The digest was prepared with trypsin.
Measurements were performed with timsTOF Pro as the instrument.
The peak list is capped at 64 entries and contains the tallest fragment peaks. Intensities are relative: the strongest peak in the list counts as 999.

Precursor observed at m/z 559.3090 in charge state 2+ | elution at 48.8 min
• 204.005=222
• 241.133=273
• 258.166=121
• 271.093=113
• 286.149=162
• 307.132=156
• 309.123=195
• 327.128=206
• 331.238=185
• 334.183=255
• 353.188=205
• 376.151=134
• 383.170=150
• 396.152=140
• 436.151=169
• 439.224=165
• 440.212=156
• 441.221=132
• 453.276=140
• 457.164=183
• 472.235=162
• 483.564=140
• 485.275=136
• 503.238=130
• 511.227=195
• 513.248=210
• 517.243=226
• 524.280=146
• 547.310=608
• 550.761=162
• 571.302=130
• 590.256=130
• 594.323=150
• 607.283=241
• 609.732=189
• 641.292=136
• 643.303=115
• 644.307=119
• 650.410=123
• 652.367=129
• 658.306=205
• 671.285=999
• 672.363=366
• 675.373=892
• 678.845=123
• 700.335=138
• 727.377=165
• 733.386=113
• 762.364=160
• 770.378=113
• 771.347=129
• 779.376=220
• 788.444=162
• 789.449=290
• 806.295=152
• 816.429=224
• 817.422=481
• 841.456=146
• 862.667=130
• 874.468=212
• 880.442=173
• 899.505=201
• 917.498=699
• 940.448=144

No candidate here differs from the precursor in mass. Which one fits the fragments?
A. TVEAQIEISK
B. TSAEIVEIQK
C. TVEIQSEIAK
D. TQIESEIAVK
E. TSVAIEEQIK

TVEIQSEIAK, candidate C. Tally of matched b and y ions: 2 for A, 0 for B, 6 for C, 1 for D and 0 for E.

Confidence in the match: 99%
Explained peaks: 331.24 = y3 | 547.31 = y5 | 571.30 = b5 | 675.37 = y6 | 788.44 = y7 | 917.50 = y8